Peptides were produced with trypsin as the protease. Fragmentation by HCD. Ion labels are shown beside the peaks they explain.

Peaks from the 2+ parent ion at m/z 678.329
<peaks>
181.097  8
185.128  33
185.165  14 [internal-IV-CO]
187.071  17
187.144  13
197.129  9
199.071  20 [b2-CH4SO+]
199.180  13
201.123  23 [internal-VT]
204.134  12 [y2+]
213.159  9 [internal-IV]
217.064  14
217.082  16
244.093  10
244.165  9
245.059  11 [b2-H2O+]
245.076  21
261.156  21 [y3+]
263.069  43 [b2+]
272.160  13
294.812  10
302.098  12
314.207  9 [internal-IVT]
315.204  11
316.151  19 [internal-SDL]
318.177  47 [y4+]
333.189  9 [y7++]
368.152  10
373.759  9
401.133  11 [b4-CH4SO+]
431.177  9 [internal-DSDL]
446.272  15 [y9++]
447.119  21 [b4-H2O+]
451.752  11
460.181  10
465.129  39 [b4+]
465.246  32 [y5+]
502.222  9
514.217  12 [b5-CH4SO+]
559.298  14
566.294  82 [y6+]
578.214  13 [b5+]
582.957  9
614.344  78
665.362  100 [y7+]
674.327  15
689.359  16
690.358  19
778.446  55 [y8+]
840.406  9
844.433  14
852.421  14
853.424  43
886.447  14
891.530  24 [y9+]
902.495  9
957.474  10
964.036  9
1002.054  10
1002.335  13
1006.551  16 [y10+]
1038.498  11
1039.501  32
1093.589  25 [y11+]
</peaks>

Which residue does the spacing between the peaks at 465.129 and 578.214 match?
The peaks are 113.085 apart, matching leucine or isoleucine (L/I) with residue mass 113.084.

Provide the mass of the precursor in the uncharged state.
The calculation (m/z − 1.00728) × 2 returns 1354.643 Da.

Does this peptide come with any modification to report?
Yes, specifically oxidation on M1.

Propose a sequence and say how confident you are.
M(+15.99)DSDLIVTFGGGK
Posterior probability: 0.99